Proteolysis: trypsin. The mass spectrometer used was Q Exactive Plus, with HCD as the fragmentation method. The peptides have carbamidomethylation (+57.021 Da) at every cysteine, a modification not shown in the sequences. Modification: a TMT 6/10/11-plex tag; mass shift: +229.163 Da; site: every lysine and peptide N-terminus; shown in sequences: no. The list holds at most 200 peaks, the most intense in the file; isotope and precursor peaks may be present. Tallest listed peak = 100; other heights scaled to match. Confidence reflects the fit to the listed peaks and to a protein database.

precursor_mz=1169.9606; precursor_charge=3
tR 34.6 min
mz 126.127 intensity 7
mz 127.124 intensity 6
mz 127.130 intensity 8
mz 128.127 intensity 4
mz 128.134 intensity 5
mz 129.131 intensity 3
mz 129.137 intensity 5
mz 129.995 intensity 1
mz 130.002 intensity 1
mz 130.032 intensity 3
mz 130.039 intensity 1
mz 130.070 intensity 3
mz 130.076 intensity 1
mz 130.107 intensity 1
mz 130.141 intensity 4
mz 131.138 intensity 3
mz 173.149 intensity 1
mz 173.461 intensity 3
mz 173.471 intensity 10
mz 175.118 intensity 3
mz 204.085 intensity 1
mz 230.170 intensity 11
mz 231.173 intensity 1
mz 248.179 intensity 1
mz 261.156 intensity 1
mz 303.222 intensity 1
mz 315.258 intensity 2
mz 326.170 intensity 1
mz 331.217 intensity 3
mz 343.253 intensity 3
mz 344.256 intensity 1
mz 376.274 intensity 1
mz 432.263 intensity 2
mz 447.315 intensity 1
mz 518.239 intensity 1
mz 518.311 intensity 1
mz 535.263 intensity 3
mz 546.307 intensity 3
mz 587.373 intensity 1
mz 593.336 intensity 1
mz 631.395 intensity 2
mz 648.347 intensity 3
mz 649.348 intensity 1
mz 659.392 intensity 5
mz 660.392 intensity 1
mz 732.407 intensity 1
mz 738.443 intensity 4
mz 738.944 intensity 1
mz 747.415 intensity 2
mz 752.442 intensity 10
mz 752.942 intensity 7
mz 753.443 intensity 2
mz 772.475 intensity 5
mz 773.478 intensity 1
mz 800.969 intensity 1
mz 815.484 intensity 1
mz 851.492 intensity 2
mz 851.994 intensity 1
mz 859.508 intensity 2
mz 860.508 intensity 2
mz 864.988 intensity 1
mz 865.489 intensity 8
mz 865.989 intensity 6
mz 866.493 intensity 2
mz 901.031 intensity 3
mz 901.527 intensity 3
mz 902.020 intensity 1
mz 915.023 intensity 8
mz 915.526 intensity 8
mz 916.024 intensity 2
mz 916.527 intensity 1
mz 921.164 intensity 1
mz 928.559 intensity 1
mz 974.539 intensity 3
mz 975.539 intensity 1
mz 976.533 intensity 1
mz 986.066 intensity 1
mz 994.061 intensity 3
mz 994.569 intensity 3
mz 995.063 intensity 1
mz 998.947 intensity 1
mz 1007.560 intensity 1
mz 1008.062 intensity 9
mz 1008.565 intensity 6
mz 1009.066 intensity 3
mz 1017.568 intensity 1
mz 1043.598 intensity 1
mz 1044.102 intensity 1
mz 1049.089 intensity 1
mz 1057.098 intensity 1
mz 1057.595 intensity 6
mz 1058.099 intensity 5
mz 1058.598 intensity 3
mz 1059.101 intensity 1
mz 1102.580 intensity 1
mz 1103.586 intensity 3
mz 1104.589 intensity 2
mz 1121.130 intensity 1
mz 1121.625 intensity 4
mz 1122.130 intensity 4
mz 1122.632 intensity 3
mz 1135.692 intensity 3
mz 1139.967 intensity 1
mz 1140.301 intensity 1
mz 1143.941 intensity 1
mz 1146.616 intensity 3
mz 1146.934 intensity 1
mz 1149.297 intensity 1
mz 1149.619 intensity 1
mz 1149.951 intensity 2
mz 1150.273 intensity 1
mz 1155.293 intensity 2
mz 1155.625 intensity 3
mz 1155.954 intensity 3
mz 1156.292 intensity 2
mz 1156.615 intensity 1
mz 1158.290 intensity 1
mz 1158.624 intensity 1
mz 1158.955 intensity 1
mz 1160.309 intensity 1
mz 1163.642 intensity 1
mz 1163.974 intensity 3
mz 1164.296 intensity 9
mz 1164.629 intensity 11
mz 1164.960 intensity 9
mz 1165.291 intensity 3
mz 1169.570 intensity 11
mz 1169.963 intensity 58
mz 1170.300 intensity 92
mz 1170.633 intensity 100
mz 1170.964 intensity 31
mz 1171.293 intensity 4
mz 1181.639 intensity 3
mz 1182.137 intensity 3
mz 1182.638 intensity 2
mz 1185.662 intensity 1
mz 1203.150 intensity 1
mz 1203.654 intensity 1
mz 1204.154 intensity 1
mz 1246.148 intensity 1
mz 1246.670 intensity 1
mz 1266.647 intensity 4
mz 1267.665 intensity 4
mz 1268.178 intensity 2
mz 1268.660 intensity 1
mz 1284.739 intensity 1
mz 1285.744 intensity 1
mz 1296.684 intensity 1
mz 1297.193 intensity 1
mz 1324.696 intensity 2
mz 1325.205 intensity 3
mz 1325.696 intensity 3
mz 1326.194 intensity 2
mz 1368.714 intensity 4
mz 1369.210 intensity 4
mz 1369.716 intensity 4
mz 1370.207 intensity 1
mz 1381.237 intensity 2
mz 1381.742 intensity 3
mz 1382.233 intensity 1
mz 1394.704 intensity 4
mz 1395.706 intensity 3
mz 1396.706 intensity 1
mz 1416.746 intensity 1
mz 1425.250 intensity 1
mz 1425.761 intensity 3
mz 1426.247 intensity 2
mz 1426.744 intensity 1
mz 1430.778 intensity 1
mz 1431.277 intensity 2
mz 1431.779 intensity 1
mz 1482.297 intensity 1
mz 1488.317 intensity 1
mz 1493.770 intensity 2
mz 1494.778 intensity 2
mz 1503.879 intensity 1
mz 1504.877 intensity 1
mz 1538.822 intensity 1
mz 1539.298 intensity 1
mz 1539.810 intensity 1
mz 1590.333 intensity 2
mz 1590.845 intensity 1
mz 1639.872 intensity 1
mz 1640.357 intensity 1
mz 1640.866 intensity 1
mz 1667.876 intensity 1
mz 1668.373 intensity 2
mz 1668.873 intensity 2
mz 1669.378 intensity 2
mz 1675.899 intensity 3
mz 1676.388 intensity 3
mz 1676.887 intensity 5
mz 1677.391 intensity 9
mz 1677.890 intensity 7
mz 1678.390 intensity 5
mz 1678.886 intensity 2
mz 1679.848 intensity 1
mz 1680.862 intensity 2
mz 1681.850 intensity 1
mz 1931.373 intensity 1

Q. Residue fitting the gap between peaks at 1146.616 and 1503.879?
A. The distance between the peaks is 357.263, which fits the residue mass of lysine (K) with a TMT 6/10/11-plex tag, 357.258.

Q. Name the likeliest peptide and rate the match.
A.
#1 TTNLLSGTEKPEVWVQYENLVISCLR | highly likely

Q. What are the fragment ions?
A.
mz,ion
126.127,reporter ion
127.124,reporter ion
127.130,reporter ion
128.127,reporter ion
128.134,reporter ion
129.131,reporter ion
129.137,reporter ion
130.141,reporter ion
131.138,reporter ion
175.118,y1
230.170,tag ion
231.173,tag ion M+1
303.222,a1
326.170,int(PEV)
331.217,b1
432.263,b2
518.239,y4-NH3
518.311,a3
535.263,y4
546.307,b3
631.395,a4
648.347,y5
649.348,y5 M+1
659.392,b4
660.392,b4 M+1
747.415,y6
752.442,b10++
752.942,b10++ M+1
753.443,b10++ M+2
772.475,b5
773.478,b5 M+1
800.969,b11++
859.508,b6
860.508,b6 M+1
865.489,b12++
865.989,b12++ M+1
866.493,b12++ M+2
915.023,b13++
915.526,b13++ M+1
916.024,b13++ M+2
916.527,b13++ M+3
974.539,y8
975.539,y8 M+1
1008.062,b14++
1008.565,b14++ M+1
1009.066,b14++ M+2
1017.568,b8
1049.089,b15-NH3++
1057.595,b15++
1058.099,b15++ M+1
1058.598,b15++ M+2
1059.101,b15++ M+3
1103.586,y9
1104.589,y9 M+1
1121.625,b16++
1122.130,b16++ M+1
1122.632,b16++ M+2
1146.616,b9
1163.974,parent-H2O+++
1164.296,parent-NH3+++
1164.629,parent-NH3+++ M+1
1164.960,parent-NH3+++ M+2
1165.291,parent-NH3+++ M+3
1169.963,parent+++
1170.300,parent+++ M+1
1170.633,parent+++ M+2
1170.964,parent+++ M+3
1181.639,y17++
1182.137,y17++ M+1
1182.638,y17++ M+2
1203.150,b17++
1203.654,b17++ M+1
1204.154,b17++ M+2
1246.148,y18++
1266.647,y10
1267.665,b18++
1296.684,y19++
1297.193,y19++ M+1
1324.696,b19++
1325.205,b19++ M+1
1325.696,b19++ M+2
1326.194,b19++ M+3
1368.714,y21++
1369.210,y21++ M+1
1369.716,y21++ M+2
1370.207,y21++ M+3
1381.237,b20++
1381.742,b20++ M+1
1382.233,b20++ M+2
1394.704,y11
1395.706,y11 M+1
1396.706,y11 M+2
1416.746,y22-NH3++
1425.250,y22++
1425.761,y22++ M+1
1430.778,b21++
1431.277,b21++ M+1
1431.779,b21++ M+2
1493.770,y12
1494.778,y12 M+1
1503.879,b10
1504.877,b10 M+1
1538.822,y24++
1679.848,y13
1680.862,y13 M+1

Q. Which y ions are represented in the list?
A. y1, y4, y5, y6, y8, y9, y10, y11, y12, y13, y17, y18, y19, y21, y22 and y24.

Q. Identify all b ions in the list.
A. b1, b2, b3, b4, b5, b6, b8, b9, b10, b11, b12, b13, b14, b15, b16, b17, b18, b19, b20 and b21.

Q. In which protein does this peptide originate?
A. ER membrane protein complex subunit 2 (CTHT_0066700, G0SGK9, Chaetomium thermophilum), residues 31 to 56.